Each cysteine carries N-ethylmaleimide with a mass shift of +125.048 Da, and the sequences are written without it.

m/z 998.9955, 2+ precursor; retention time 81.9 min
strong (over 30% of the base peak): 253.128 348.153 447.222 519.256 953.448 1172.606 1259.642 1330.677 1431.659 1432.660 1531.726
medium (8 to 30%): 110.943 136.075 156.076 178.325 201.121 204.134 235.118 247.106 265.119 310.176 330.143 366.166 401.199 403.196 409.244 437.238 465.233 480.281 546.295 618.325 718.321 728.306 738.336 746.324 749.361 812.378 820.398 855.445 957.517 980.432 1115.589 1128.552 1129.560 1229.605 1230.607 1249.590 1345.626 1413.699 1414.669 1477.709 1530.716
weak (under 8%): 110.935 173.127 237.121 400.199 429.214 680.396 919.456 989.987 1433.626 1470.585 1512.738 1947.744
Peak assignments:
1259.64 y12
1172.61 y11
1330.68 y13
519.26 y4
1115.59 y10
1477.71 y14
1230.61 b13-H2O
820.40 y7
136.08 immonium Y
618.33 y5
749.36 y6
204.13 y2
812.38 y15-NH3^2
738.34 b7
919.46 y8
989.99 precursor-H2O^2
Putative peptide: GLVSYM(ox)ASGPVVAMVWEGK (confident)
PTMs: oxidation on M6
Elemental formula: C90H141N21O26S2
Monoisotopic mass: 1995.9798 Da
Precursor error: -1.7 ppm
Neutral mass: 1995.976 Da

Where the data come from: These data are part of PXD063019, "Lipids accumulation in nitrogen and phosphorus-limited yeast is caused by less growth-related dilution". Species in the dataset: Yarrowia lipolytica and Rhodotorula toruloides. The proteins had been digested by trypsin. How were the ions fragmented? By HCD.